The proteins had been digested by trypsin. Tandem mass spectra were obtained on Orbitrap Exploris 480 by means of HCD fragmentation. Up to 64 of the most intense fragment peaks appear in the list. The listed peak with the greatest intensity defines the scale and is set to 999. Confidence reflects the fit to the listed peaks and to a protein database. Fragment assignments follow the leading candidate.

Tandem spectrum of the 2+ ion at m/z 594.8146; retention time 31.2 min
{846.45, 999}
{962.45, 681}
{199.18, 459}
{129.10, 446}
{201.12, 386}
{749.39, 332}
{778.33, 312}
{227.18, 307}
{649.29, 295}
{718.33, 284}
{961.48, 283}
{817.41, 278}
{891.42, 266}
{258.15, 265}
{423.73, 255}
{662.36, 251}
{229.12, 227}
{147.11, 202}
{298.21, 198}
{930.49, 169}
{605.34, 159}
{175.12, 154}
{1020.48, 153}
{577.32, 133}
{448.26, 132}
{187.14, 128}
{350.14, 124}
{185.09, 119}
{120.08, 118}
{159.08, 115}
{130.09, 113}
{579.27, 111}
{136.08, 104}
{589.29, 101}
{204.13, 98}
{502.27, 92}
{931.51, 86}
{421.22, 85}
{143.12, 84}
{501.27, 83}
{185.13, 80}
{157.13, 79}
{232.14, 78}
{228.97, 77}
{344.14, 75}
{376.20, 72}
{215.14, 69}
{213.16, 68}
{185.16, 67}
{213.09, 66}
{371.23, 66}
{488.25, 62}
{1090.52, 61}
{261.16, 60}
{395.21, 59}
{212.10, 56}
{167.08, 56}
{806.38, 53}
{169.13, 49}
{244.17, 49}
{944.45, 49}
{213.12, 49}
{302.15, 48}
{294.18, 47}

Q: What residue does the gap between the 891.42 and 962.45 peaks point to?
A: With a residue mass of 71.04, alanine (A) matches the gap of 71.03.

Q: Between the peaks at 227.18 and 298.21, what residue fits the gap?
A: The observed gap, 71.03, agrees with the residue mass of alanine (A), 71.04.

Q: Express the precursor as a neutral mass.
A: 1187.615 Da = 2 × (m/z − 1.00728).

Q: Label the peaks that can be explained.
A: 175.12 y1, 199.18 a2, 227.18 b2, 232.14 y2, 298.21 b3, 376.20 y4, 649.29 y7, 778.33 y8, 891.42 y9, 944.45 y10-H2O, 962.45 y10

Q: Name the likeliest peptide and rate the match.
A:
  IIALEGSEGSGR, 0.99

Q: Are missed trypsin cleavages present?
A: Missed sites: 0.

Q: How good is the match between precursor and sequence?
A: From the calculated m/z, 594.8146, an error of 0.0 ppm follows.

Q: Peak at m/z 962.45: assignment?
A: Identity of m/z 962.45: y10 - the last 10 residues (ALEGSEGSGR), charge 1+.

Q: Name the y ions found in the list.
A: y1, y2, y4, y7, y8, y9 and y10.